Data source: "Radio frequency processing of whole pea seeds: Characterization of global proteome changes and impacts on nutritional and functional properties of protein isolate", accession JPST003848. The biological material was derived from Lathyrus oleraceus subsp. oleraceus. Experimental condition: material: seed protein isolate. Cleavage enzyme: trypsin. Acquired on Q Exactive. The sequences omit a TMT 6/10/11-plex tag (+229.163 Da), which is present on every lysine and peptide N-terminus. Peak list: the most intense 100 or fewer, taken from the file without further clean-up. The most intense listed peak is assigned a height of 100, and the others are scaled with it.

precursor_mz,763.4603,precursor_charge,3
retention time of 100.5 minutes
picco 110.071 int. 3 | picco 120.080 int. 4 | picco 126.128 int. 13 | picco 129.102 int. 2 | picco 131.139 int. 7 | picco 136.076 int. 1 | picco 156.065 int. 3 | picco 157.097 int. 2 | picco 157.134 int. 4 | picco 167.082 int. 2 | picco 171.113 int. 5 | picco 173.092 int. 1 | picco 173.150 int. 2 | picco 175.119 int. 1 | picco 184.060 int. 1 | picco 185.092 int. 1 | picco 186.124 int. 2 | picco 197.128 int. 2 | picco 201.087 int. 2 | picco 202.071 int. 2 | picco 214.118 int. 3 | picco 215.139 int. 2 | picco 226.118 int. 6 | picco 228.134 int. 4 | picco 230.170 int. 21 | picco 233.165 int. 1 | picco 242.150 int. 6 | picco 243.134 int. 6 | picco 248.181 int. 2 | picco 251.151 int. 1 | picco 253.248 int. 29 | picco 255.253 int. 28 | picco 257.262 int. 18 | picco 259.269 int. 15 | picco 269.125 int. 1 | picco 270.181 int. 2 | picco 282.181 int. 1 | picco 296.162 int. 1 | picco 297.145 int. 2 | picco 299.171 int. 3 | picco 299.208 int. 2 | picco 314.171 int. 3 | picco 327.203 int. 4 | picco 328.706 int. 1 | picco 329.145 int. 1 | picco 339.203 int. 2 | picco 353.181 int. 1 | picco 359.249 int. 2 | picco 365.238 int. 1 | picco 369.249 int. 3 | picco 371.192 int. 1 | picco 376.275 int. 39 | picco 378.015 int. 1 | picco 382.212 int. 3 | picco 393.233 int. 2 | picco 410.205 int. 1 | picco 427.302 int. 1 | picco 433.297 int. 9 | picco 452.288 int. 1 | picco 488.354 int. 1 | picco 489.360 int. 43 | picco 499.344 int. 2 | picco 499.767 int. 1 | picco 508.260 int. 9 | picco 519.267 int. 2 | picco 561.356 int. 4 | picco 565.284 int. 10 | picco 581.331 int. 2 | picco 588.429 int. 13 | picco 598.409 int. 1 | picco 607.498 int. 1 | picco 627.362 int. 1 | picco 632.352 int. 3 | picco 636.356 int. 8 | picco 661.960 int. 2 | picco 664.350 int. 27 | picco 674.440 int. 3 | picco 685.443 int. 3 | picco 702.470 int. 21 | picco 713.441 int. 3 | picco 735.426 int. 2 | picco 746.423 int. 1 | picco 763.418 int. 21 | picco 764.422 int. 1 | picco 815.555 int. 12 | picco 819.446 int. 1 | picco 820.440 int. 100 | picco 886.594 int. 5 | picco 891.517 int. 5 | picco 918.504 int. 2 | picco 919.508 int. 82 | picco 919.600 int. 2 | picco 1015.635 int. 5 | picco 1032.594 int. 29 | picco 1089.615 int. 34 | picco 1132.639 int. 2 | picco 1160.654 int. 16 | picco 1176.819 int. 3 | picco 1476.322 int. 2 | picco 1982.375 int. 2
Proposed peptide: YDGVVGVLGAIEAINVLK
Confidence: almost certain
PTMs: only the fixed ones | Elemental formula: C100[13C]8H180N22[15N]2O29 | Monoisotopic mass: 2287.3557 Da | Mass error: +1.5 ppm | Intensity explained: 72% | Backbone bonds with an ion: 16 of 17 | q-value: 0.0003 | Species: Pisum sativum | Order taken from the database: V5-G6
Fragment matches: 376.28 (y(1)), 489.36 (y(2)), 588.43 (y(3)), 702.47 (y(4)), 815.56 (y(5)), 886.59 (y(6)), 1015.64 (y(7)), 393.23 (b(1)), 508.26 (b(2)), 565.28 (b(3)), 664.35 (b(4)), 820.44 (b(6)), 919.51 (b(7)), 1032.59 (b(8)), 1089.62 (b(9)), 1160.65 (b(10)), 359.25 (y(1)-NH3), 365.24 (a(1)), 636.36 (a(4)), 891.52 (a(7)), 129.10 (internal-GV-CO), 157.10 (internal-GV), 171.11 (internal-LG), 173.09 (internal-EA-CO), 186.12 (internal-NV-CO), 201.09 (internal-EA), 214.12 (internal-NV), 215.14 (internal-IE-CO), 228.13 (internal-IN), 242.15 (internal-LGA), 243.13 (internal-IE), 270.18 (internal-GVL), 296.16 (internal-AIE-H2O), 299.17 (internal-AIN), 314.17 (internal-AIE), 327.20 (internal-INV), 369.25 (internal-VGVL), 371.19 (internal-DGVV), 136.08 (imm Y), 230.17 (cleaved tag), 126.13 (reporter), 131.14 (reporter)